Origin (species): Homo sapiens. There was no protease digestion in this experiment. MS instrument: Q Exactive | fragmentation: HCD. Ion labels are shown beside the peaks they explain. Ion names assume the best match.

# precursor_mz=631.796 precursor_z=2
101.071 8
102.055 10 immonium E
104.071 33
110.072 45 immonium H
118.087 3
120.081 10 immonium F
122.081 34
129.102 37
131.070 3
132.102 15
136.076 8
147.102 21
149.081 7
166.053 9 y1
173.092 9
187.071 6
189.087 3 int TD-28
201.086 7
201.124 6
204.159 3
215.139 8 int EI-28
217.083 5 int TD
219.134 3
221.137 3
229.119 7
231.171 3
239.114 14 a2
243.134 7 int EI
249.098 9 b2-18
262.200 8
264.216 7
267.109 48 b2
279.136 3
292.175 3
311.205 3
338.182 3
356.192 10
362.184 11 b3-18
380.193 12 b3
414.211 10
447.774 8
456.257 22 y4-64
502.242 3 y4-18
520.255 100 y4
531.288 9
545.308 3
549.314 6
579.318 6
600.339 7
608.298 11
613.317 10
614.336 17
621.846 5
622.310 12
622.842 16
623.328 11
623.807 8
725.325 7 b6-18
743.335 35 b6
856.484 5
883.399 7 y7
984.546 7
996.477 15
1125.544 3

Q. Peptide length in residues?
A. The peptide has 10 residues.

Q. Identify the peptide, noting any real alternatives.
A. HEIFTDPRTM[+15.9949] (confidence 0.99)

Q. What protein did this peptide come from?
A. Phosphomannomutase 2 (PMM2, O15305), residues 218 to 227.

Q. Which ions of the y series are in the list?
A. y1, y4 and y7.